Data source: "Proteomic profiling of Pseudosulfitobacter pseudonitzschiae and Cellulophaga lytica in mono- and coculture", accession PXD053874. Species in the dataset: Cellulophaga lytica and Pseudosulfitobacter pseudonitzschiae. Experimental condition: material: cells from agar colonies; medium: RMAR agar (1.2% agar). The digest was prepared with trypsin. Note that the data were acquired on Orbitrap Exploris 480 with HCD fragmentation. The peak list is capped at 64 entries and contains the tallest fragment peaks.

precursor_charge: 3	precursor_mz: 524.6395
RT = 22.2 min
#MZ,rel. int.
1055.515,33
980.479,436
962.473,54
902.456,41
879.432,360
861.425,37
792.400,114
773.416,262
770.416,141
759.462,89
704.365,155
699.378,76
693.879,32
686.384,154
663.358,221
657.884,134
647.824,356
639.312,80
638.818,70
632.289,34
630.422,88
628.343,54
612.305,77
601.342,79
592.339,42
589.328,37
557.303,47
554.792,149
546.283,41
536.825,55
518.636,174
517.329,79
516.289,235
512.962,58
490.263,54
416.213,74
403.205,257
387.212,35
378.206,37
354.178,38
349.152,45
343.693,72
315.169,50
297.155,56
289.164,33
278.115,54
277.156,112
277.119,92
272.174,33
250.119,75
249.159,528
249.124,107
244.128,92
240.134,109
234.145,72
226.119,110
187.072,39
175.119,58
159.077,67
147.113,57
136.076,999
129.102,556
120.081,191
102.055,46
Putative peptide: EKIEANKELGLLSK
Match confidence: 90%
Formula: C69H122N18O23
Theoretical neutral mass: 1570.8930 Da
Mass error: +2.3 ppm
Explained intensity: 21%
Bonds covered: 8 of 13
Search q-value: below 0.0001
Stretches of unproven order: E1-K2, A5-K7, G10-L12
Ion assignments: {"147.113": "y1", "234.145": "y2", "517.329": "y5", "630.422": "y6", "759.462": "y7", "536.825": "y10^2", "601.342": "y11^2", "657.884": "y12^2", "129.102": "y1-H2O", "592.339": "y11-H2O^2", "240.134": "b2-H2O", "277.156": "b5-H2O^2", "102.055": "a1", "518.636": "precursor-H2O^3"}
Likely also present: YLADKTSEFINNR (3+, m/z 524.27): y1 175.119, y2 289.164, y3 403.205, y4 516.289, y5 663.358, y6 792.400, y7 879.432, y8 980.479